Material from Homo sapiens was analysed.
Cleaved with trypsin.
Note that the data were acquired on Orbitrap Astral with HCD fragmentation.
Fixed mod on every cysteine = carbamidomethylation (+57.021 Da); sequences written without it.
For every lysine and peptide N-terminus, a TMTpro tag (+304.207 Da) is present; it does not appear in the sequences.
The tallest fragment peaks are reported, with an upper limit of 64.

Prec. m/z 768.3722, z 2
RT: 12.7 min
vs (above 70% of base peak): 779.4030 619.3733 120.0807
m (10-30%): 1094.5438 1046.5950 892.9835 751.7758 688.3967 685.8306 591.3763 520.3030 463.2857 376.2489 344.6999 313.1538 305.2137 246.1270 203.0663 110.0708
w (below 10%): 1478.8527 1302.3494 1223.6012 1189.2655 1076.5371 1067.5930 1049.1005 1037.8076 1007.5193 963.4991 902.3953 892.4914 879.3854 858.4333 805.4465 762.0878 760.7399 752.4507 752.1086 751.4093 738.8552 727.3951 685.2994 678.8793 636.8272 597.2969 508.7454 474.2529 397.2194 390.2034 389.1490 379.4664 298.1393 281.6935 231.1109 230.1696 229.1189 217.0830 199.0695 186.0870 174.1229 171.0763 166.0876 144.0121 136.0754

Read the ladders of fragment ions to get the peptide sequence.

Since the precursor at m/z 768.3722 has charge 2+, its neutral mass is 1534.730 Da.

b ions: N-terminus first, starting mass one proton (1.007):
b1 376.2489: +375.2416 = A with the terminal +304.21
b2 463.2857: +87.0368 = S
b3 520.3030: +57.0173 = G
b4 619.3733: +99.0703 = V
b5 779.4030: +160.0297 = C(+57.02)
b6 892.4914: +113.0884 = L/I
b7 1007.5193: +115.0279 = D
b8 1094.5438: +87.0245 = S
b9 1223.6012: +129.0574 = E
Step from the final b ion to the whole peptide (MH+ - H2O): 294.13 = a mass that would fit F + F

From these steps alone: ASGVCLDSE<294.13>. Read L as L or I.

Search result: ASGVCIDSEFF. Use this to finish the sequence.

The gap of 294.13 is FF, calculated 294.137.
Calculated mass 1534.730 Da; observed 1534.730 Da.

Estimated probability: 99%
Peak labels:
166.0876 y1
313.1538 y2
376.2489 b1
463.2857 b2
520.3030 b3
619.3733 b4
779.4030 b5
892.4914 b6
1007.5193 b7
1094.5438 b8
1223.6012 b9
1076.5371 b8-H2O
591.3763 a4
751.4093 a5
199.0695 int SE-H2O
203.0663 int DS
217.0830 int SE
229.1189 int ID
389.1490 int CID
120.0807 immonium F
305.2137 whole tag